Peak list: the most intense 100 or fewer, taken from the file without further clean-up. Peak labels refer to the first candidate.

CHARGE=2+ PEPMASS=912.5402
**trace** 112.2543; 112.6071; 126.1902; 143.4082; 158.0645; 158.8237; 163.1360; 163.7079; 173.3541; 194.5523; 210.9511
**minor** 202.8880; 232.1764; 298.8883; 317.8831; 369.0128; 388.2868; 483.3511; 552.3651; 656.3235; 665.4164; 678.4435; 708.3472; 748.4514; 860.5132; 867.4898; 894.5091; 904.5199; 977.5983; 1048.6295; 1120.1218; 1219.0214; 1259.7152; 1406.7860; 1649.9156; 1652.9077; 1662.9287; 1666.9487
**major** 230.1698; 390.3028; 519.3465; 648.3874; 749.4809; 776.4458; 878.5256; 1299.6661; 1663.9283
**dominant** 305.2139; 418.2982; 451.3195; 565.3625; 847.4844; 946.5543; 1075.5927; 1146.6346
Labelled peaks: 451.3195 = y1 +K[TMTpro] | 565.3625 = y2 +N | 678.4435 = y3 +I | 749.4809 = y4 +A | 878.5256 = y5 +E | 977.5983 = y6 +V | 1048.6295 = y7 +A | 1406.7860 = y10 +TEQ | 418.2982 = b1 +[TMTpro]-L | 519.3465 = b2 +T | 648.3874 = b3 +E | 776.4458 = b4 +Q | 847.4844 = b5 +A | 946.5543 = b6 +V | 1075.5927 = b7 +E | 1146.6346 = b8 +A | 1259.7152 = b9 +I | 860.5132 = y5-H2O | 390.3028 = a1 | 748.4514 = a4 | 305.2139 = tag ion
Peptide: [TMTpro]-LTEQAVEAINK[TMTpro] [almost certain]
Mods: a TMTpro tag on the N-terminus and a TMTpro tag on K11
Theoretical neutral mass: 1823.0650 Da
Backbone bonds with an ion: 10 of 10
Protein: Serine/threonine-protein phosphatase CPPED1 (Cpped1, Q8BFS6)
Protein positions: 67-77
Precursor neutral mass: 1823.066 Da
Residues the ladder does not order: none

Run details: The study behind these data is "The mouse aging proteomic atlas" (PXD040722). Taxonomy: Mus musculus. Recorded for this sample: strain: C57BL/6J; genotype: wild type; mixed in run: ages 6, 15, 24 and 30 months. Protein cleavage by trypsin. Run on Orbitrap Fusion Lumos.